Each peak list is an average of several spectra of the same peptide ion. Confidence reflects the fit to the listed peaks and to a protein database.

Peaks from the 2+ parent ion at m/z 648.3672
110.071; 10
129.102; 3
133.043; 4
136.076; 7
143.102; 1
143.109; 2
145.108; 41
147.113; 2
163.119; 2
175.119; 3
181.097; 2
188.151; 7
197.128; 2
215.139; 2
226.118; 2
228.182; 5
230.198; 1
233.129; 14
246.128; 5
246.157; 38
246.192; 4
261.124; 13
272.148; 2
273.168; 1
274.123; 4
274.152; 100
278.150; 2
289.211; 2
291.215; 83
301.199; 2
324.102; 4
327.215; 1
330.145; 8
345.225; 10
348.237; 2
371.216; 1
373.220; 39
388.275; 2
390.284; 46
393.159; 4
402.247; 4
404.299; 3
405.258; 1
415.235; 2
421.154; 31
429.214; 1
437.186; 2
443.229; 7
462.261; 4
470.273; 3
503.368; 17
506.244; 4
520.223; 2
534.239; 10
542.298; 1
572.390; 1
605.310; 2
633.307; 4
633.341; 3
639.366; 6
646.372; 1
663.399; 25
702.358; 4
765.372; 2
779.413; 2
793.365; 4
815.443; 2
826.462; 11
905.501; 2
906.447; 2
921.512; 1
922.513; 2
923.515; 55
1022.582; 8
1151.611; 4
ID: (itraq4)-EVPYC(cam)IVK(itraq4) 99%
Formula: C54[13C]6H98N12[15N]2O15S; Monoisotopic mass: 1294.7199 Da; Share of listed intensity explained: 84%; Backbone bonds with an ion: 7 of 7
Identified fragments:
133.043,immonium C(cam)
136.076,immonium Y
145.108,tag ion
197.128,internal VP
233.129,internal PY-CO
246.128,internal C(cam)I-CO
246.157,a1
261.124,internal PY
274.123,internal C(cam)I
274.152,b1
291.215,y1
324.102,internal YC(cam)
345.225,a2
373.220,b2
390.284,y2
421.154,internal PYC(cam)
437.186,internal YC(cam)I
462.261,y6²⁺
470.273,b3
503.368,y3
520.223,internal VPYC(cam)
534.239,internal PYC(cam)I
633.307,internal PYC(cam)IV
633.341,b4
639.366,p-H2O²⁺
646.372,y4-NH3
663.399,y4
765.372,a5
793.365,b5
826.462,y5
906.447,b6
923.515,y6
1022.582,y7

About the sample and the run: Sample species: Plasmodium falciparum. Tandem mass spectra were obtained by HCD.